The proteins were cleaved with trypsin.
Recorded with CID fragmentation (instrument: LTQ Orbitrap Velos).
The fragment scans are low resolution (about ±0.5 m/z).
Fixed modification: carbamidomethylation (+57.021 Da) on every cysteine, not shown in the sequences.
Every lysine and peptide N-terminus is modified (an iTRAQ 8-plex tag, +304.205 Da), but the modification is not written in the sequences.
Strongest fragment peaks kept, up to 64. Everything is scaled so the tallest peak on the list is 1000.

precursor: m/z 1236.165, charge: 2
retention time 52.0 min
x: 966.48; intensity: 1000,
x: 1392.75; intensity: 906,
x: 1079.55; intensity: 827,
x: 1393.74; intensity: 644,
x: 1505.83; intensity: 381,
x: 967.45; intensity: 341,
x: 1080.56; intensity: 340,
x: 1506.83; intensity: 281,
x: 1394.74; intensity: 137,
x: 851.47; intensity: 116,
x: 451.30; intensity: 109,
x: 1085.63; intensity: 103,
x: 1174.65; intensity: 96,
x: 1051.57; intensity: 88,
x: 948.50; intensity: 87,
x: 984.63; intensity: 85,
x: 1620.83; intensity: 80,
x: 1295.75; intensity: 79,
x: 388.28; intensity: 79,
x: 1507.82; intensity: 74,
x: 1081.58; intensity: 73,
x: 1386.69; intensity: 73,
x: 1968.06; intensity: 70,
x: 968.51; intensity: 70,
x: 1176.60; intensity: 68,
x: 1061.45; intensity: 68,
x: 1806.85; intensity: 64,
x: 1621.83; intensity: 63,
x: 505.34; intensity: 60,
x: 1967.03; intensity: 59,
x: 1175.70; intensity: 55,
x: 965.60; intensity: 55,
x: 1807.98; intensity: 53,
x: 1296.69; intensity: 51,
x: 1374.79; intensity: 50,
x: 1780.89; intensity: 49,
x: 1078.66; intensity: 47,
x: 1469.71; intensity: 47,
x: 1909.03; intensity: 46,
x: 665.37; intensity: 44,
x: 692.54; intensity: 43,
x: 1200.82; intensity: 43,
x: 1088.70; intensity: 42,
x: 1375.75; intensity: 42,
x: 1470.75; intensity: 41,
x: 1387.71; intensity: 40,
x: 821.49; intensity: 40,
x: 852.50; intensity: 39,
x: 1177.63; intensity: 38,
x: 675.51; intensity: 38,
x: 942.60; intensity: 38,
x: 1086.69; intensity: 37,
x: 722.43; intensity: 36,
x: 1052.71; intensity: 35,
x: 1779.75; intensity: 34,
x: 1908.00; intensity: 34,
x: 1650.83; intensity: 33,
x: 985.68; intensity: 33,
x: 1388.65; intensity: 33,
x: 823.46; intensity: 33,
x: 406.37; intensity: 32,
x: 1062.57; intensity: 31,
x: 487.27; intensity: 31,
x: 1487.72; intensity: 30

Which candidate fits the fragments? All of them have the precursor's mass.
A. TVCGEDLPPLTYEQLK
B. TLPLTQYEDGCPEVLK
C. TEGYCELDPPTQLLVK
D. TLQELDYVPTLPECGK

The answer is TVCGEDLPPLTYEQLK, option A.

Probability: 99%
Peak identities: 406.37 b1, 451.30 y1, 487.27 b2-H2O, 505.34 b2, 665.37 b3, 675.51 y3-NH3, 692.54 y3, 722.43 b4, 821.49 y4, 823.46 a5, 851.47 b5, 852.50 b5 iso1, 948.50 b6-H2O, 966.48 b6, 967.45 b6 iso1, 984.63 y5, 985.68 y5 iso1, 1051.57 a7, 1061.45 b7-H2O, 1062.57 b7-H2O iso1, 1079.55 b7, 1080.56 b7 iso1, 1085.63 y6, 1086.69 y6 iso1, 1176.60 b8, 1177.63 b8 iso1, 1295.75 y8, 1296.69 y8 iso1, 1374.79 y9-H2O, 1386.69 b10, 1387.71 b10 iso1, 1392.75 y9, 1393.74 y9 iso1, 1469.71 b11-H2O, 1487.72 b11, 1505.83 y10, 1506.83 y10 iso1, 1620.83 y11, 1621.83 y11 iso1, 1650.83 b12, 1779.75 b13, 1806.85 y13, 1807.98 y13 iso1, 1908.00 b14, 1909.03 b14 iso1, 1967.03 y14, 1968.06 y14 iso1